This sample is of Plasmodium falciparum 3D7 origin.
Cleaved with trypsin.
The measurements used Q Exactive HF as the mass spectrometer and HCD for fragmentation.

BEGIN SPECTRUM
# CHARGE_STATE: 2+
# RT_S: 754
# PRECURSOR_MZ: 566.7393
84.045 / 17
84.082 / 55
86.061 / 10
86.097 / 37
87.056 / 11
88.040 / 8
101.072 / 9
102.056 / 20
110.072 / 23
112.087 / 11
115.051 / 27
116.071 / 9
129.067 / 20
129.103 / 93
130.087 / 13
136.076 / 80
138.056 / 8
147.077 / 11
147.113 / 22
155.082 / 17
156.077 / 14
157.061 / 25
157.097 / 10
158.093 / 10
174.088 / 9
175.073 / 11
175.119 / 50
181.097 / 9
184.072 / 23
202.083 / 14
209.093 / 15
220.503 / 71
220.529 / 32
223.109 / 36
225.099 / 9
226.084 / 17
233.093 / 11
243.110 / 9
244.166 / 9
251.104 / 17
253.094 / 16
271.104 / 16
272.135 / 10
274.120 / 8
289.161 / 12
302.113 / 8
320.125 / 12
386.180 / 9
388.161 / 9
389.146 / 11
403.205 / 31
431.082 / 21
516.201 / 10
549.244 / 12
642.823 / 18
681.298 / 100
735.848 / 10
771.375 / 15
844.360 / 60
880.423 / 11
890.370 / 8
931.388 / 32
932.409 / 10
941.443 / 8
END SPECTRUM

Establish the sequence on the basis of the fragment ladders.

Precursor at m/z 566.7393 and 2+, hence neutral mass 1131.464 Da.

Reading the y ions from the C-terminus, with water plus a proton (19.018) as the start:
y1 175.119: +156.101 = R
y2 289.161: +114.042 = N
y3 403.205: +114.044 = N
y5 681.298: +278.093 = maybe D + Y, or F + M, or M + M(+15.99); order not shown
y6 844.360: +163.062 = Y
y7 931.388: +87.028 = S
From the final y ion to the full peptide (MH+): 201.08 = maybe N + S; order not shown

b series read N-terminus first; origin at a proton (1.007):
b? 115.051: +114.044 = perhaps N, or G + G
b? 202.083: +87.032 = S

Sequence with mass gaps: [gap 114.044]SSY[gap 278.093]NNR.

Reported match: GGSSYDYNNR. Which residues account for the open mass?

The gap of 114.044 is GG, calculated 114.043.
The gap of 278.093 is DY, calculated 278.090.
Peptide mass: 1131.458 Da (calculated).

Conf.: 0.99
Peak assignments: a2 at 87.056; imm. D at 88.040; imm. R-NH3 at 112.087; b2 at 115.051; imm. Y at 136.076; y1-NH3 at 158.093; a3 at 174.088; y1 at 175.119; b3-H2O at 184.072; b3 at 202.083; b4-H2O at 271.104; y2-NH3 at 272.135; y2 at 289.161; y3-NH3 at 386.180; y3 at 403.205; y4-NH3 at 549.244; y5 at 681.298; y6 at 844.360; y7 at 931.388